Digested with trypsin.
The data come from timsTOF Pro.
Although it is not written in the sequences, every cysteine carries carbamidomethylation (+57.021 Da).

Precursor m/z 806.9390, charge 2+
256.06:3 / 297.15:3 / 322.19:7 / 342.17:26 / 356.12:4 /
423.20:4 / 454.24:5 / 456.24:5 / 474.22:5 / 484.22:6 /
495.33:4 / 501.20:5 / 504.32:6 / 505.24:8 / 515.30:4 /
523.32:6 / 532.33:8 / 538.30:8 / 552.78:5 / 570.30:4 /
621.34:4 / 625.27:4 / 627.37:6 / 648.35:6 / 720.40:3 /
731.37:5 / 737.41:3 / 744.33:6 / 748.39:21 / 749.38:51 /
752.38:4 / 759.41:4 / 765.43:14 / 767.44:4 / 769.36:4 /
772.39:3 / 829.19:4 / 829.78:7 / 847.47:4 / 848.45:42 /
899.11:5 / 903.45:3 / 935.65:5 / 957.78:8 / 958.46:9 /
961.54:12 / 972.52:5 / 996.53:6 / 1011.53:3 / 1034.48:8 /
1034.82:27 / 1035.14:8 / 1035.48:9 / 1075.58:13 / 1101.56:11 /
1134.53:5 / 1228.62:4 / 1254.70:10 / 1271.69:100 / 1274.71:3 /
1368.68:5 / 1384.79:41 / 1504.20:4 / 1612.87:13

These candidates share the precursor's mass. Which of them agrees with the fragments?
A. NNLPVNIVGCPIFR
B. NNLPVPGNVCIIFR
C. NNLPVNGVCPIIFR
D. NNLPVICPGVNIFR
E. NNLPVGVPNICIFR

Candidate A.

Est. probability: 0.99
Assigned peaks:
- y(2), 322.19
- y(4), 532.33
- y(6), 749.38
- y(7), 848.45
- y(8), 961.54
- y(9), 1075.58
- y(11), 1271.69
- y(12), 1384.79
- b(3), 342.17
- b(5), 538.30
- b(7), 765.43
- y(4)-NH3, 515.30
- y(11)-NH3, 1254.70
- b(7)-NH3, 748.39
- b(8)-NH3, 847.47
- p, 1612.87